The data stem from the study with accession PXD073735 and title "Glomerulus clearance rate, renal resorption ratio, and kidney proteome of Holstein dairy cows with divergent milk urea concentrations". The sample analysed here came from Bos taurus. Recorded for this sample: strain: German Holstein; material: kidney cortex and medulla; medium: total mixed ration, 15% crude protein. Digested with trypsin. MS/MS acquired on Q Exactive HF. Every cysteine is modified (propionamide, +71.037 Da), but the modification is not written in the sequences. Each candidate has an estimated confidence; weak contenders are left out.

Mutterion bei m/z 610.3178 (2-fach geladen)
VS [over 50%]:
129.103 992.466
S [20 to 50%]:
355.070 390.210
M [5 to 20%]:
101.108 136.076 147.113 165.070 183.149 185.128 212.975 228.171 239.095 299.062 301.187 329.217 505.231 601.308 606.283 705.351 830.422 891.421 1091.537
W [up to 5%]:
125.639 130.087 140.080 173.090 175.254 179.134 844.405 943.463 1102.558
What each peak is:
* 390.210 = y4
* 505.231 = y5 +D
* 606.283 = y6 +T
* 705.351 = y7 +V
* 891.421 = y9 +GE
* 992.466 = y10 +T
* 1091.537 = y11 +V
* 228.171 = b2 +KV
* 329.217 = b3 +T
* 830.422 = b8
* 101.108 = a1
* 601.308 = p-H2O++
Hits: {"KVTGEVTDASGR": 0.99}
Modified residues: none | Chemical formula: C49H86N16O20 | Matched intensity: 48% | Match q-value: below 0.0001 | Measured neutral mass: 1218.621 Da